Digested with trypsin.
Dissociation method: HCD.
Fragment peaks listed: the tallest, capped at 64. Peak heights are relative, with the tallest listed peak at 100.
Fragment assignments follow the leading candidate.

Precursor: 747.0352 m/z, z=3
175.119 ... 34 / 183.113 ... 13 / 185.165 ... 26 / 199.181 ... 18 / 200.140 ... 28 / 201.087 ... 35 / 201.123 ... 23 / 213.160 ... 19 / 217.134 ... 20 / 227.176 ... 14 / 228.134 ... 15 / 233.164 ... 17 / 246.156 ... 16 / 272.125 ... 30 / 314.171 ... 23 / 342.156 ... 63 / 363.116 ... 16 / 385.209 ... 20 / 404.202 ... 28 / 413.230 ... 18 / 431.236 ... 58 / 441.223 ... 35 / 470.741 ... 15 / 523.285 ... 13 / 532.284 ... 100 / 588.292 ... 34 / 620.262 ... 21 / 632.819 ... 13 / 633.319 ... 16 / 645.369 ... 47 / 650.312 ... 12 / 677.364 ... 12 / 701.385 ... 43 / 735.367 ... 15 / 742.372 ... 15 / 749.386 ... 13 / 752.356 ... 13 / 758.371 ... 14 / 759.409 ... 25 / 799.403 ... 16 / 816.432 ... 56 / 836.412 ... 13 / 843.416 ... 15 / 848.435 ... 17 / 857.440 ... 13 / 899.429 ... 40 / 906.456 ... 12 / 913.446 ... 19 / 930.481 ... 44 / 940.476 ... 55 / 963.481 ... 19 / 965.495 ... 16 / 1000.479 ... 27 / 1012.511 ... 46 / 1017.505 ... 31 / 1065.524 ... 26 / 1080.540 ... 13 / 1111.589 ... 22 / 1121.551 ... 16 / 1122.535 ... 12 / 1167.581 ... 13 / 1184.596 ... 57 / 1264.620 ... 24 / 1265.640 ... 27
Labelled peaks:
  175.119 y1
  200.140 internal NL-CO
  228.134 internal NL
  246.156 y2
  342.156 b3
  413.230 a4
  431.236 y4
  441.223 b4
  532.284 y5
  588.292 b5
  633.319 y18^3+
  645.369 y6
  701.385 b6
  759.409 y7
  799.403 y8-NH3
  816.432 y8
  848.435 b7
  913.446 y9-NH3
  930.481 y9
  940.476 y18-H2O^2+
  963.481 b8
  1000.479 y10-NH3
  1017.505 y10
  1121.551 b10
Top hit: FGHVFLFDTGTSNGNLTGQAR
Certainty: confident
Formula: C99H147N29O31
Precursor error: +0.9 ppm
Share of listed intensity explained: 51%
Measured neutral mass: 2238.084 Da
Residues whose order the peaks leave open: F1-H3, T9-G10, G18-Q19